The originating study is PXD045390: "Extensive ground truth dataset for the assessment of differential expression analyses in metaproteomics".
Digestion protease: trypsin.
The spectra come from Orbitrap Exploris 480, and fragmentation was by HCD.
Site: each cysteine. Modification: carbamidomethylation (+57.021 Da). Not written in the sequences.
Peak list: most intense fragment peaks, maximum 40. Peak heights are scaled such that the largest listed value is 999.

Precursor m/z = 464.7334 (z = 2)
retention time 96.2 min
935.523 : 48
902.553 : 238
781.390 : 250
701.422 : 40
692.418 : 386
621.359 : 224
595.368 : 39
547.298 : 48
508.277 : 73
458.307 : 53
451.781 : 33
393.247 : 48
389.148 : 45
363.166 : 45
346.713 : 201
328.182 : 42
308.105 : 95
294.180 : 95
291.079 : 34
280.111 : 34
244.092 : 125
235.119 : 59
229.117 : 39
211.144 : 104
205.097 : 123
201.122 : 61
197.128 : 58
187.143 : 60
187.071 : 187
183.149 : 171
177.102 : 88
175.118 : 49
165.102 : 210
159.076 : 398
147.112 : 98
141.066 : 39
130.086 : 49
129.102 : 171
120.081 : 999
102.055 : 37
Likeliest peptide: FCLDVFK - very strong
Molecular formula: C44H65N9O11S; Precursor error: -0.2 ppm; Matched intensity: 42%; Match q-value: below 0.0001; Residues the ladder does not order: none
What each peak is: 120.08 -> Imm-F | 129.10 -> y1-H2O | 130.09 -> y1-NH3 | 147.11 -> y1 | 280.11 -> a2 | 294.18 -> y2 | 308.11 -> b2 | 389.15 -> internal-CLD | 393.25 -> y3 | 508.28 -> y4 | 621.36 -> y5 | 781.39 -> y6
Another precursor seems to contribute: DAGFVPIPHIVAR, charge 3, m/z 464.60; its peaks: 175.12 -> y1 | 187.07 -> b2 | 244.09 -> b3 | 458.31 -> y4 | 595.37 -> y5 | 692.42 -> y6 | 902.55 -> y8